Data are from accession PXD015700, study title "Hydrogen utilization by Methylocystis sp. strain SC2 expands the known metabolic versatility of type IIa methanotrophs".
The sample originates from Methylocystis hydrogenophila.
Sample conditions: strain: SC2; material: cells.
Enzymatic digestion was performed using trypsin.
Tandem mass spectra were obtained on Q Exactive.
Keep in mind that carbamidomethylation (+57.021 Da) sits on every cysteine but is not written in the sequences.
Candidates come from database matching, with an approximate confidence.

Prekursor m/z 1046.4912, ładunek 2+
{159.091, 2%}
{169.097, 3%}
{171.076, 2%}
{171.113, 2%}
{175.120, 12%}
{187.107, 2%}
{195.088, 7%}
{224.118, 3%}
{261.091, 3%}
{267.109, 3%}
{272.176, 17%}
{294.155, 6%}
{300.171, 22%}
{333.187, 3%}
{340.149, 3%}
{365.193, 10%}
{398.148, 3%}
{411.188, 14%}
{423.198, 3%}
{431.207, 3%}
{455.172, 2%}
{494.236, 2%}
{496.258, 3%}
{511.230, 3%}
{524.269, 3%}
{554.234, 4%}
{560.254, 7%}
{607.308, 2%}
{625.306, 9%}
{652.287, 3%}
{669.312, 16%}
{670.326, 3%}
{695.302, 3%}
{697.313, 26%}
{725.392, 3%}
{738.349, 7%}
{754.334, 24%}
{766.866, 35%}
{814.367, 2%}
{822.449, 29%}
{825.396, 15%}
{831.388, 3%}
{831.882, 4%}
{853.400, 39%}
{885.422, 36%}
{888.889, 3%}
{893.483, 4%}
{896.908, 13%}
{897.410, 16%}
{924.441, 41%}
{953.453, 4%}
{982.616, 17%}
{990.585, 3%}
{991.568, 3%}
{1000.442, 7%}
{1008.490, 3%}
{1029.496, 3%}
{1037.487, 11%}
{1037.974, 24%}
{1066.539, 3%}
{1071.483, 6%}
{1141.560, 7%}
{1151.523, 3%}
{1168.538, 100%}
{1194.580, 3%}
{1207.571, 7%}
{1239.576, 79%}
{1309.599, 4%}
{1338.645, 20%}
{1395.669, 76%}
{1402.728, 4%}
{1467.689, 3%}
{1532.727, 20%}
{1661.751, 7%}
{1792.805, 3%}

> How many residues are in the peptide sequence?
Number of residues: 18.

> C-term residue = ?
Residue: arginine (R).

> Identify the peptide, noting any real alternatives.
WLMEHGVAPADFNQYGTR
Reliability: 99%

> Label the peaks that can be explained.
y1 +R (175.120) | y3 +GT (333.187) | y6 +NQY (738.349) | y7 +F (885.422) | y8 +D (1000.442) | y9 +A (1071.483) | y10 +P (1168.538) | y11 +A (1239.576) | y12 +V (1338.645) | y13 +G (1395.669) | y14 +H (1532.727) | y14^2 (766.866) | y15^2 +E (831.388) | y16 +M (1792.805) | y16^2 (896.908) | y17^2 +L (953.453) | b2 +WL (300.171) | b3 +M (431.207) | b4 +E (560.254) | b5 +H (697.313) | b6 +G (754.334) | b7 +V (853.400) | b8 +A (924.441) | a2 (272.176) | prec-H2O^2 (1037.487) | prec-NH3^2 (1037.974) | int AP (169.097) | int VA (171.113) | int HG (195.088) | int ME (261.091) | int EH (267.109) | int HGV (294.155) | int HGVA (365.193) | int MEH (398.148) | int EHGV (423.198) | int MEHG (455.172) | int LMEH (511.230) | immonium W (159.091) | y15^2 M+1 (831.882) | y16^2 M+1 (897.410)

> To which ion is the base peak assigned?
Ion: y10. m/z: 1168.538. Corresponds to the last 10 residues (PADFNQYGTR), charge 1+.